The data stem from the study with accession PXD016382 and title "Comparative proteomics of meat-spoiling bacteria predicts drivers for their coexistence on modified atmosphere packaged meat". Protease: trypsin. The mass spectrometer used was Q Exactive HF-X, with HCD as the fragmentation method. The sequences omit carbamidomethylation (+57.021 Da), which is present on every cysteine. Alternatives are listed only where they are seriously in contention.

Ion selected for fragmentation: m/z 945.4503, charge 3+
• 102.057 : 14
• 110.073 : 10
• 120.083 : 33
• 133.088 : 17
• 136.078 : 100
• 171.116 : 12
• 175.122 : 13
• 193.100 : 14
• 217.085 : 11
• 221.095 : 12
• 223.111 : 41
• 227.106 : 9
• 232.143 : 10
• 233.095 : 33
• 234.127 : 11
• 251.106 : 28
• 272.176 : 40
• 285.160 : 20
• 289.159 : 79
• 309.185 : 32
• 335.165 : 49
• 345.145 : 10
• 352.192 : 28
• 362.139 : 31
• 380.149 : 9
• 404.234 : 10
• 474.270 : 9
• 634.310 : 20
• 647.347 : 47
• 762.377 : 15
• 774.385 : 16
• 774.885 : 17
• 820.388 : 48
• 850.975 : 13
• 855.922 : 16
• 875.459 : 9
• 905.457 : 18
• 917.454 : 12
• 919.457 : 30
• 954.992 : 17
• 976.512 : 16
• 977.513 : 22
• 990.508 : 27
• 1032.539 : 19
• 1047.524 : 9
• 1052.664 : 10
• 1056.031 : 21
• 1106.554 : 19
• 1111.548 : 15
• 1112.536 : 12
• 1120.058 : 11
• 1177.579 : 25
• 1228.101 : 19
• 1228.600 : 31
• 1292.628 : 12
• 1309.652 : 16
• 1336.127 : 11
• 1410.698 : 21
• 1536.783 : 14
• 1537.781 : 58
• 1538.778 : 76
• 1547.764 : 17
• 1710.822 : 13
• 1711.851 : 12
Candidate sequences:
- YSETDQMAVVYHTNYLVWCEIGR, firm
Modifications: only the fixed ones
Formula: C126H184N32O39S2
Calculated monoisotopic mass: 2833.2840 Da
Error: +15.9 ppm
Matched intensity: 53%
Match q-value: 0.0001
Measured neutral mass: 2833.329 Da
Order not shown by the fragments: N14-Y15, E20-I21
Peak identities: immonium E 102.057; immonium H 110.073; immonium Y 136.078; AV internal 171.116; y1 175.122; SE internal 217.085; a2 223.111; y2 232.143; b2-H2O 233.095; b2 251.106; TDQ internal 345.145; b3-H2O 362.139; b3 380.149; y4 474.270; y5 634.310; y12²⁺ 774.385; y12²⁺ isotope 774.885; y6 820.388; y13²⁺ 855.922; y14²⁺ 905.457; y7 919.457; y15²⁺ 954.992; y16²⁺ 990.508; y8 1032.539; y17-NH3²⁺ 1047.524; y17²⁺ 1056.031; y18-NH3²⁺ 1111.548; y18²⁺ 1120.058; y19²⁺ 1177.579; y20²⁺ 1228.101; y20²⁺ isotope 1228.600; y10-NH3 1292.628; y10 1309.652; y22²⁺ 1336.127; y11 1410.698; y12 1547.764; y13 1710.822